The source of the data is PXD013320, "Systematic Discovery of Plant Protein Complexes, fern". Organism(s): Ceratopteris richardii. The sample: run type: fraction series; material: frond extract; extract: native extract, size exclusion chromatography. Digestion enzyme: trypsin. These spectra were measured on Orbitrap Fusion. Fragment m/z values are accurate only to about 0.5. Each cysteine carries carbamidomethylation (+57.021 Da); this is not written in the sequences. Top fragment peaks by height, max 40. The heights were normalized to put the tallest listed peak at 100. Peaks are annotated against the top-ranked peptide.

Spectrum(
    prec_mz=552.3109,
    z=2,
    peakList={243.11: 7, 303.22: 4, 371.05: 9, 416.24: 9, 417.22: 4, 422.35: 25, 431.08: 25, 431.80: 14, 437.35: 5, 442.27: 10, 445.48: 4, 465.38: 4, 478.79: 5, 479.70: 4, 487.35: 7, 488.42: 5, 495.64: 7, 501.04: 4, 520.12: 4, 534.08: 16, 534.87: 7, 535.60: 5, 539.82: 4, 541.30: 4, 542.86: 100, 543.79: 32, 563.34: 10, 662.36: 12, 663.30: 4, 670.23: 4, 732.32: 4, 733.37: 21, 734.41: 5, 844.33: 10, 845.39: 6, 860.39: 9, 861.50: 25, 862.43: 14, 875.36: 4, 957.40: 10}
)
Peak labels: 371.05 (b_3), 416.24 (y_4), 431.08 (y_8 2+), 442.27 (b_4), 495.64 (y_9 2+), 541.30 (b_5), 542.86 (prec-H2O 2+), 563.34 (y_5), 662.36 (y_6), 663.30 (y_6 iso1), 670.23 (b_6-H2O), 733.37 (y_7), 734.41 (y_7 iso1), 844.33 (b_8), 845.39 (b_8 iso1), 861.50 (y_8), 862.43 (y_8 iso1), 957.40 (b_9)
Possible identities:
  LEQAVM[+15.9949]GVIK [near certain]
Calculated monoisotopic mass: 1102.6056 Da
Bonds covered: 8 of 9
Protein match: Isopropylmalate dehydrogenase-like domain-containing protein (KP509_20G066100, A0A8T2SJX8)
Residues: 352-361
Taxon: Ceratopteris richardii
Order not shown by the fragments: G7-V8